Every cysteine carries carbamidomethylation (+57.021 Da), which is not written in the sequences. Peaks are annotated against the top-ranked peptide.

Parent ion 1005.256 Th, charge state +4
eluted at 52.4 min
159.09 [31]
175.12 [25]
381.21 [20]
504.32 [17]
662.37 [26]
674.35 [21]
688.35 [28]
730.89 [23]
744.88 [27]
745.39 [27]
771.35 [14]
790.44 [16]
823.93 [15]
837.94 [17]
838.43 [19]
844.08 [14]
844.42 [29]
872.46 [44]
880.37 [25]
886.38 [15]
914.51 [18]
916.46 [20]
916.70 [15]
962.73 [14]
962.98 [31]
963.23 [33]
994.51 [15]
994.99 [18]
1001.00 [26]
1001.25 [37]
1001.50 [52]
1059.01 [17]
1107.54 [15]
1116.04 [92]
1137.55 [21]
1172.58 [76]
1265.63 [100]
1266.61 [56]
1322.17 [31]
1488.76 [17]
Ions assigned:
y1+ +R 175.12
y7+ 790.44
y10+ +SME 1137.55
y15++ 872.46
y17++ +ED 994.51
y18++ +E 1059.01
y19++ +N 1116.04
y20++ +I 1172.58
y21++ +W 1265.63
y21+++ 844.08
y22++ +I 1322.17
y31++++ 962.73
b6+ 771.35
b7+ +D 886.38
b11++ 688.35
b12+ +I 1488.76
b12++ 744.88
b13++ +W 837.94
y19-NH3++ 1107.54
p-NH3++++ 1001.00
Imm-W 159.09
b12++ M+1 745.39
y21+++ M+1 844.42
y31++++ M+1 962.98
y31++++ M+2 963.23
p-NH3++++ M+1 1001.25
p-NH3++++ M+2 1001.50
Interpretation: GIWHNYDKTFLIWINEEDHTRVISMEKGGNMKR
Est. probability: 90%
Chemical formula: C179H273N51O51S2 | Calculated mass: 4016.9778 Da | Cleavages seen: 13 of 32 | Protein: Creatine kinase S-type, mitochondrial (CKMT2, P17540) | Order not shown by the fragments: G1-I2, W3-Y6, K8-L11, E17-D18, H19-I23, S24-E26, K27-K32

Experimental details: organism=Homo sapiens. The sample was digested using trypsin. Ions fragmented via HCD.